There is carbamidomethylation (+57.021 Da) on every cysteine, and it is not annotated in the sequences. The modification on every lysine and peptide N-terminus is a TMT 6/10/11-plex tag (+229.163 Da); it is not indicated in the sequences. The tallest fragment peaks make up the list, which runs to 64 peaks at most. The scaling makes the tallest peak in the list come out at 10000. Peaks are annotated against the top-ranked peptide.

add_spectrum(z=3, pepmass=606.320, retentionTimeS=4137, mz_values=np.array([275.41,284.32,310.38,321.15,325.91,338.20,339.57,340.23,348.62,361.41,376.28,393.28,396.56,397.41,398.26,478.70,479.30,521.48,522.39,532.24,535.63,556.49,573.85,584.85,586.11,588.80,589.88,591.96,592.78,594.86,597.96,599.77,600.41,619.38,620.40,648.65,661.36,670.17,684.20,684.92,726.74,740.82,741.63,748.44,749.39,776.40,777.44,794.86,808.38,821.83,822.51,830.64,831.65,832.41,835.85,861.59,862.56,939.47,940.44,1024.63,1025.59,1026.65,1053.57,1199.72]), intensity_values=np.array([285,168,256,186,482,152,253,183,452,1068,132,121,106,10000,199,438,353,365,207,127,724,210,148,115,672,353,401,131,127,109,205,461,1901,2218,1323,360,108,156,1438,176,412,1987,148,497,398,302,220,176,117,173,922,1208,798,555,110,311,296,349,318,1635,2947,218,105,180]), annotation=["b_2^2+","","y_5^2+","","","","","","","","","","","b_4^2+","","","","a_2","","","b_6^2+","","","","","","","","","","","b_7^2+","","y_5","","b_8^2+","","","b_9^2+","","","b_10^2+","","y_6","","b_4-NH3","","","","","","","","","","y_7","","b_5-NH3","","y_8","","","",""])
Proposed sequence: YREDYIEPALYR
Reliability: 99%
Modifications: only the fixed ones
Formula: C81[13C]4H126N19[15N]O24
Theoretical neutral mass: 1815.9358 Da
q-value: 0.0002
Protein's organism: Homo sapiens

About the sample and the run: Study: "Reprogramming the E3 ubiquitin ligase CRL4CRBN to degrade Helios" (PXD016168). Taxonomy: Homo sapiens. The sample: run type: fraction series; strain: Jurkat; material: cells; health: T-cell acute lymphoblastic leukemia cell line; time: 4 hours; tmt channels: vehicle (DMSO) x3, ALV1 1 µM, ALV2 1 µM; fraction: 9. The digest was prepared with trypsin. Acquired on Orbitrap Fusion Lumos with CID. MS2 resolution: low (0.5 m/z tolerance).